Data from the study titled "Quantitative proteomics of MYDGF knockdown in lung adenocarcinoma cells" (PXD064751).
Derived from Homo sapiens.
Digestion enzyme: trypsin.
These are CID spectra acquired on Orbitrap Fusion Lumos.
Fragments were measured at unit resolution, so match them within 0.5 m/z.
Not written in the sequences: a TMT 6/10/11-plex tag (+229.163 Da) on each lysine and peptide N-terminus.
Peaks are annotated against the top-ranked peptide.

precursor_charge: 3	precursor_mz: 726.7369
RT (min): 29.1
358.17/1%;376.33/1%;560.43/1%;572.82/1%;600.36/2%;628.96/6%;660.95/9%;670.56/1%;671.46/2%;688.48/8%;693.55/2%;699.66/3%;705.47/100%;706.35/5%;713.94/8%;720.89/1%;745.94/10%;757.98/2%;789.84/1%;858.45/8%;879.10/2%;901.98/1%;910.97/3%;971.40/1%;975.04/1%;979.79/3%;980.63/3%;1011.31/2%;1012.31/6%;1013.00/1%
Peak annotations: y4 at 688.48; y9++ at 660.95; y13++ at 910.97; b3 +QLE at 600.36; b5 +EE at 858.45; b10++ at 745.94; y4-NH3 at 671.46
Best candidate: QLEEELRTM[Oxidation]DQALK (0.99)
PTMs: oxidation on M9 | Chemical formula: C87[13C]8H162N22[15N]2O31S | Backbone bonds with an ion: 4 of 13 | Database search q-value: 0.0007 | Neutral mass: 2177.189 Da